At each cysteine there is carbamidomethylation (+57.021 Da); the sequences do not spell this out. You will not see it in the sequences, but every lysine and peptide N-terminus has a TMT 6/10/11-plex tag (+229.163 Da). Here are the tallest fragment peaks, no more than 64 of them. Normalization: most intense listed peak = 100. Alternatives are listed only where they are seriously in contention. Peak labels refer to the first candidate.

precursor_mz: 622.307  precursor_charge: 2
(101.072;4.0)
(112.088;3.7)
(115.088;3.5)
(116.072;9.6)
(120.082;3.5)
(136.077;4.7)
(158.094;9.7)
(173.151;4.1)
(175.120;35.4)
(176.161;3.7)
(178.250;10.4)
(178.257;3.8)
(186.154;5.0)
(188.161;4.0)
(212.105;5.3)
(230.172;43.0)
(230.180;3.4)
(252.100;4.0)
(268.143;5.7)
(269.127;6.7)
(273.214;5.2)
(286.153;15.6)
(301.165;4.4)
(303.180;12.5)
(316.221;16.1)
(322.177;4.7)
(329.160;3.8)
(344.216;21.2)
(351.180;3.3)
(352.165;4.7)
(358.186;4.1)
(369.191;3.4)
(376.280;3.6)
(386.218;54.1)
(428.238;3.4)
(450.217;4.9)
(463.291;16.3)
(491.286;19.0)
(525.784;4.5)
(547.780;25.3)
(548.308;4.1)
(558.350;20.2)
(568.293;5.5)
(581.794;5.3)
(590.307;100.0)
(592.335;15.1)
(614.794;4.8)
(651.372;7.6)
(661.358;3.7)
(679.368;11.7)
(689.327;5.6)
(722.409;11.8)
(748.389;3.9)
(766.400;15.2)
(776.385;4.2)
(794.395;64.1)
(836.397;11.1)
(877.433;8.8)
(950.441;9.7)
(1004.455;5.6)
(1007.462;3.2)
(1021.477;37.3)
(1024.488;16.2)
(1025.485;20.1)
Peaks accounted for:
175.120	y1 +R
303.180	y2 +Q
450.217	y3 +M[Oxidation]
344.216	b1 +N
491.286	b2 +F
592.335	b3 +T
679.368	b4 +S
794.395	b5 +D
158.094	y1-17
286.153	y2-17
386.218	y3-64
689.327	y6-64
836.397	y7-64
661.358	b4-18
776.385	b5-18
877.433	b6-64
316.221	a1
463.291	a2
651.372	a4
766.400	a5
590.307	precursor-64(2+)
101.072	imm(Q)
112.088	imm(R-17)
120.082	imm(F)
230.172	intact tag
Peptide call: NFTSDM[Oxidation]QR (0.99)
Bond coverage: 7 of 7
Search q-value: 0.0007
Source protein: Uncharacterized protein (Dhaf_0628, B8FV48)
Organism: Desulfitobacterium hafniense
Stretches of unproven order: none

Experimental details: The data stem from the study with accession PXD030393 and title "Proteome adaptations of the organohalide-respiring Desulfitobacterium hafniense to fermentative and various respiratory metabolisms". The sample under study is from Desulfitobacterium hafniense DCB-2. Sample details: strain: DCB-2; material: cells; extract: OFF-Gel peptide fraction; fraction: 07. The proteins had been digested by trypsin. Measured on Orbitrap Fusion Lumos (HCD).